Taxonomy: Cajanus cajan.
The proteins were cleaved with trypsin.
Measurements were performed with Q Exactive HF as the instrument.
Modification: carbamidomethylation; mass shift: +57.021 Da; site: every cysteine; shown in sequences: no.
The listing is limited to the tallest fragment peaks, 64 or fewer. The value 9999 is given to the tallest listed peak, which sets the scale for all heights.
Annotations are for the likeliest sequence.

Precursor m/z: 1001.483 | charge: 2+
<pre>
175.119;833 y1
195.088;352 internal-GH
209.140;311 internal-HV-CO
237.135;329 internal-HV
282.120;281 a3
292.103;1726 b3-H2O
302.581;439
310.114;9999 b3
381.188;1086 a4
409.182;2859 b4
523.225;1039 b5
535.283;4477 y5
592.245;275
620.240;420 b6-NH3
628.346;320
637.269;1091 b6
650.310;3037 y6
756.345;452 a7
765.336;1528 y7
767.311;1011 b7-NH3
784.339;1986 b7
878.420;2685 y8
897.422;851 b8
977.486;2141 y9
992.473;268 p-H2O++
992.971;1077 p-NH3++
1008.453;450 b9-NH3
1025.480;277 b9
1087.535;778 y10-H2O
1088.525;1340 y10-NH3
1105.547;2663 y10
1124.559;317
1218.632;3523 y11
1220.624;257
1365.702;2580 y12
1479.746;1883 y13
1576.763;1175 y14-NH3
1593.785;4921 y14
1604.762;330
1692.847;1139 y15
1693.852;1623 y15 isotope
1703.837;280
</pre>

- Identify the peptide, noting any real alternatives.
    DGHVNNFIQVLDDSSSVR 99%

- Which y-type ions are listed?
  y1, y5, y6, y7, y8, y9, y10, y11, y12, y13, y14 and y15.

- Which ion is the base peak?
  m/z 310.114: b3, the first 3 residues (DGH), charge 1+.